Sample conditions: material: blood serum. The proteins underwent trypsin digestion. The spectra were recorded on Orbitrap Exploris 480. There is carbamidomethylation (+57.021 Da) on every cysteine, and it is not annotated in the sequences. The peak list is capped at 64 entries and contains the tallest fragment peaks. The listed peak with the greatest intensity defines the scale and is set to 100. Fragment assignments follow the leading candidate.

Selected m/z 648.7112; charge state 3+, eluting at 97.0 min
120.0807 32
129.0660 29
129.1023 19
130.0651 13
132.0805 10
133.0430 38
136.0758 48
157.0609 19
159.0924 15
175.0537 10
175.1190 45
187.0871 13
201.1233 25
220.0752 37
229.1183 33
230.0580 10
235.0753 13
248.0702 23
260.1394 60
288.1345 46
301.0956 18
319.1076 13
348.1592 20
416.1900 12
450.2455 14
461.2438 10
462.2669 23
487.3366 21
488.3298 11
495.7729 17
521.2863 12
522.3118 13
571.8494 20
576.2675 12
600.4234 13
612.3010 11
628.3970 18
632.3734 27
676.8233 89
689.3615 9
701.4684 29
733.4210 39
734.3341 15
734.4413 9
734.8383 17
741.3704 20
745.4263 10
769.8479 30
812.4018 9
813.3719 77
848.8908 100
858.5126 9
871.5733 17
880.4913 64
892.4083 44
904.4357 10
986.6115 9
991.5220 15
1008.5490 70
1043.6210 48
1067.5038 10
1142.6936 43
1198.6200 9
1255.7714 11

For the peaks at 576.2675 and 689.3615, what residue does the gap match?
Between the peaks lies a gap of 113.0940, matching leucine or isoleucine (L/I), for which the residue mass is 113.0841.

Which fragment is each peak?
175.12: y1 +R
487.34: y4 +AIK
600.42: y5 +I
701.47: y6 +T
871.57: y8 +GL
986.61: y9 +D
1043.62: y10 +G
522.31: y10 2+
1142.69: y11 +V
571.85: y11 2+
1255.77: y12 +I
628.40: y12 2+
858.51: y16 2+
229.12: b2 +ID
576.27: b5 +LSM[Oxidation]
689.36: b6 +L
201.12: a2
348.16: int LSM[Oxidation]
461.24: int LSM[Oxidation]L

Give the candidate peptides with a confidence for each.
- IDLSM[Oxidation]LIVGDGLTIAIKR, 99%
Further peaks fit a co-eluting peptide: CSASADERYYGYAGAFR (3+, m/z 648.62): b2 248.07, b3 319.11, y4 450.25, y5 521.29, y7 741.37, y8 904.44, y9 1067.50